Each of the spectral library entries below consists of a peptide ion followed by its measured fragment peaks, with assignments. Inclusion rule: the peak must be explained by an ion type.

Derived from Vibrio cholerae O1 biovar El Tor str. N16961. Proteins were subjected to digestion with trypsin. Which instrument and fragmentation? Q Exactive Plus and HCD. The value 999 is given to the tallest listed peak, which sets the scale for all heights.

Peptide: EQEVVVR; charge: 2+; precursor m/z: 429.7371
101.071=28 = imm Q
102.055=237 = a1
158.092=71 = y1-17
171.148=59 = int(VV-28)
175.118=577 = y1
199.143=56 = int(VV)
201.122=60 = int(EV-28)
229.117=26 = int(EV)
240.097=632 = b2-18
241.079=155 = b2-17
257.159=107 = y2-17
258.107=48 = b2
274.186=475 = y2
369.138=314 = b3-18
373.254=973 = y3
468.206=66 = b4-18
472.322=661 = y4
486.219=76 = b4
583.354=182 = y5-18
601.364=999 = y5
712.395=143 = y6-17
How sure: firm

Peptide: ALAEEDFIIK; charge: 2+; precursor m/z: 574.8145
102.055=48 = imm E
120.081=280 = imm F
129.102=156 = y1-18
130.086=89 = y1-17
147.113=158 = y1
157.133=999 = a2
173.092=94 = int(AE-28)
185.128=491 = b2
199.181=101 = int(II-28)
201.087=133 = int(AE)
227.176=98 = int(II)
256.165=77 = b3
260.196=155 = y2
373.281=72 = y3
376.188=64 = int(DFI)
392.144=54 = int(EDF)
445.155=44 = int(AEED)
505.231=54 = int(EDFI)
520.348=100 = y4
635.375=90 = y5
764.417=229 = y6
875.449=46 = y7-18
889.437=63 = b8
893.460=276 = y7
964.498=628 = y8
How sure: firm